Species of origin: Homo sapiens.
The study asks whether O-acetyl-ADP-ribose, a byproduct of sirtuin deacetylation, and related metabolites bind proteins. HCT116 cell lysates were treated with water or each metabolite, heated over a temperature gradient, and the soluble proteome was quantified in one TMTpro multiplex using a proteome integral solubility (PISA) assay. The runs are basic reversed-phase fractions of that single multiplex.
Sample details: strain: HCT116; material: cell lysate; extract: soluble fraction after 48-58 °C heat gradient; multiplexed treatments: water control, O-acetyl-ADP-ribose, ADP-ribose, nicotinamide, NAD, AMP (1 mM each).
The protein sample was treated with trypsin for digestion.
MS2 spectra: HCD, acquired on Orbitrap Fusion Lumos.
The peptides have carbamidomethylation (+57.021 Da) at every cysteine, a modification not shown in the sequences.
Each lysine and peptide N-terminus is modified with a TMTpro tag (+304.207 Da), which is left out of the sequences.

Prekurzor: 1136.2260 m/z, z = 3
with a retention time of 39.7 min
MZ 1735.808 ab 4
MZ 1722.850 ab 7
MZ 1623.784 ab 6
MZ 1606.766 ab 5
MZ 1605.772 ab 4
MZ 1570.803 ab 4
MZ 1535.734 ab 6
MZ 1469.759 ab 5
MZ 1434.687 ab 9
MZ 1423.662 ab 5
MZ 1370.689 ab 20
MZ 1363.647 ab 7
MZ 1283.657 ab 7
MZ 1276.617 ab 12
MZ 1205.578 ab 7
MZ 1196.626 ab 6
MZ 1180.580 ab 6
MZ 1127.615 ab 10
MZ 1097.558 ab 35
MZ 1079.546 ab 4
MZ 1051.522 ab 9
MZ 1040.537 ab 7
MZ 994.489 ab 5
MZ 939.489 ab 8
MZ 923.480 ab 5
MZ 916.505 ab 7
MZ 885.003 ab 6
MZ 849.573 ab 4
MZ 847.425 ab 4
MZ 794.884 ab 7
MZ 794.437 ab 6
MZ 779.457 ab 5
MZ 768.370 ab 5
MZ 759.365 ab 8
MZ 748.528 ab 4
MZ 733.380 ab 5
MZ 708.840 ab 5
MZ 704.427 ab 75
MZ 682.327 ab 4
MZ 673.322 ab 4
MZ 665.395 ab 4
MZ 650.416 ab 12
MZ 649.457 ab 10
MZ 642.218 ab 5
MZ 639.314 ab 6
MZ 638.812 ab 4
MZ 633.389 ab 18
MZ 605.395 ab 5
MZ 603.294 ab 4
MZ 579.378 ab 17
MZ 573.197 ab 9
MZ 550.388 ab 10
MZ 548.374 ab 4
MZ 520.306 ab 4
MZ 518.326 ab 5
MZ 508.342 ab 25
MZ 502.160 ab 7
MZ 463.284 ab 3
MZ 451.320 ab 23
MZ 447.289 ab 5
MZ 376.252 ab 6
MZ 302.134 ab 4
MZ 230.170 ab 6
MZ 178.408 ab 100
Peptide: SAGLAPDCEASATAETTVSSVGTCEAAGK
Posterior probability: 0.99
PTMs: only the fixed ones | Formula: C127[13C]14H234N34[15N]4O54S2 | Monoisotopic mass: 3405.6525 Da | Mass error: +1.1 ppm | Intensity explained: 55% | Backbone bonds with an ion: 25 of 28 | Source protein: Adenosine 5'-monophosphoramidase HINT3 (HINT3, Q9NQE9) | Taxon: Homo sapiens | Residues the ladder does not order: S1-A2, P6-D7, C8-E9
Fragment matches: TAE internal at 302.134 | y1 at 451.320 | b2 at 463.284 | PDCE internal at 502.160 | y2 at 508.342 | b3 at 520.306 | PDCEA internal at 573.197 | y3 at 579.378 | a4 at 605.395 | b4 at 633.389 | y4 at 650.416 | b5 at 704.427 | y5 at 779.457 | b7 at 916.505 | y6 at 939.489 | y7 at 1040.537 | y8-18 at 1079.546 | y8 at 1097.558 | y9 at 1196.626 | b9 at 1205.578 | b10 at 1276.617 | y10 at 1283.657 | b11 at 1363.647 | y11 at 1370.689 | b12 at 1434.687 | y12 at 1469.759 | b13 at 1535.734 | y13 at 1570.803 | b14 at 1606.766 | b15 at 1735.808